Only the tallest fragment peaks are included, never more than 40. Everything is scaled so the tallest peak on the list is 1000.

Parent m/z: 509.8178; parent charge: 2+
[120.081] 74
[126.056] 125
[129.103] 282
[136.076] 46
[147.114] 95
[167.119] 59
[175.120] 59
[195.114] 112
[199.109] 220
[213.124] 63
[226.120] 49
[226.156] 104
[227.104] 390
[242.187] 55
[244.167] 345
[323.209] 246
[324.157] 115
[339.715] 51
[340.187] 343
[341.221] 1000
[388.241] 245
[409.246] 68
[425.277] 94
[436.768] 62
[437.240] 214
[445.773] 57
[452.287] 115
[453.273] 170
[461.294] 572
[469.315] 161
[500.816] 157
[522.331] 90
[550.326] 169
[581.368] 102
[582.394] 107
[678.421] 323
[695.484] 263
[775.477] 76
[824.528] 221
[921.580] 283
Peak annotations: 129.103 (y1-H2O) | 147.114 (y1) | 167.119 (a2) | 195.114 (b2) | 199.109 (int(PE-CO)) | 226.156 (y2-H2O) | 227.104 (int(PE)) | 242.187 (int(IK)) | 244.167 (y2) | 323.209 (y3-H2O) | 324.157 (b3) | 339.715 (b6^2) | 340.187 (int(PEL)) | 341.221 (y3) | 388.241 (b7^2) | 409.246 (a4) | 436.768 (b8^2) | 437.240 (b4) | 452.287 (y4-NH3) | 453.273 (int(PELI)) | 461.294 (y8^2) | 469.315 (y4) | 500.816 (precursor-H2O^2) | 522.331 (a5) | 550.326 (b5) | 581.368 (int(PELIK)) | 582.394 (y5) | 678.421 (b6) | 695.484 (y6) | 775.477 (b7) | 824.528 (y7) | 921.580 (y8)
Leading candidate: PPELIKPPK
Match probability: 0.99
PTMs: none | Calculated monoisotopic mass: 1017.6223 Da | Precursor mass error: -1.2 ppm | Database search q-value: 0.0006 | Residues the ladder does not order: none

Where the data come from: The peptides result from digestion with trypsin. The technique used to fragment the peptides was HCD.